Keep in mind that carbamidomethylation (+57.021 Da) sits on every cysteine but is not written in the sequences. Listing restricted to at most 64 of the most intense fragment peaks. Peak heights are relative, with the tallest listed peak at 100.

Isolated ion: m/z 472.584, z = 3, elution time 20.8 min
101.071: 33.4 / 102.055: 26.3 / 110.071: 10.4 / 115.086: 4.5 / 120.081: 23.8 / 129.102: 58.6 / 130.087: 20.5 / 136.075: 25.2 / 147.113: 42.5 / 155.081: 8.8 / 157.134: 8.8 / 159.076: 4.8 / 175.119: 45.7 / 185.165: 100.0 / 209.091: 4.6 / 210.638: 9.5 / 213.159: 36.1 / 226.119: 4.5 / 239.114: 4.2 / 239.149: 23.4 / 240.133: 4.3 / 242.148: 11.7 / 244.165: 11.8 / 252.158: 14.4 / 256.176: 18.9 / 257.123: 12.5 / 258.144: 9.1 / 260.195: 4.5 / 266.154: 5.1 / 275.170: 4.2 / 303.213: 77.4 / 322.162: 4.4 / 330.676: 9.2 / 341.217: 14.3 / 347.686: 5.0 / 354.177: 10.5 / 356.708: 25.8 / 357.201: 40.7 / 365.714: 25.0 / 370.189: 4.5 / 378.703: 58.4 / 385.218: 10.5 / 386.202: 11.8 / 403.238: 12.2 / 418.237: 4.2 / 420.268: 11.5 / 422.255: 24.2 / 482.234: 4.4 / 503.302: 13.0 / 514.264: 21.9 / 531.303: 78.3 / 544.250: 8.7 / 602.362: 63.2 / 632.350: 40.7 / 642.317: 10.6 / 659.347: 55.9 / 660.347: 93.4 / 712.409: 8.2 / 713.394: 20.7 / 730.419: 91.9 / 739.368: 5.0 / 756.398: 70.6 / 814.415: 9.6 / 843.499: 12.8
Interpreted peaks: {"147.113": "y1 +K", "275.170": "y2 +Q", "659.347": "y6", "756.398": "y7 +P", "378.703": "y7²⁺", "256.176": "b2 +VR", "531.303": "b4 +FQ", "266.154": "b4²⁺", "660.347": "b5 +E", "330.676": "b5²⁺", "814.415": "b7 +PG", "129.102": "y1-H2O", "130.087": "y1-NH3", "258.144": "y2-NH3", "385.218": "y3-H2O", "386.202": "y3-NH3", "514.264": "y4-NH3", "642.317": "y6-NH3", "739.368": "y7-NH3", "370.189": "y7-NH3²⁺", "239.149": "b2-NH3", "120.081": "b2-NH3²⁺", "322.162": "b5-NH3²⁺", "632.350": "a5", "226.119": "int. PGA", "257.123": "int. GAQ", "354.177": "int. PGAQ", "482.234": "int. PGAQQ", "101.071": "Q immonium", "102.055": "E immonium"}
Potential peptides:
#1 VRFQEPGAQQQK - 99%
Modified residues: none
Theoretical neutral mass: 1414.7317 Da
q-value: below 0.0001
Likely interfering peptide: VLQALDKR (2+), giving y1 175.119, b2 213.159, y2 303.213, b3 341.217, y3 418.237, y5 602.362, y6 730.419, y7 843.499

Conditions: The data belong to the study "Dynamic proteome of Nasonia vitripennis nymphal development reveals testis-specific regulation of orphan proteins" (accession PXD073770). The biological material was derived from Nasonia vitripennis. The peptides come from proteins digested with trypsin. Acquisition was done on Q Exactive HF.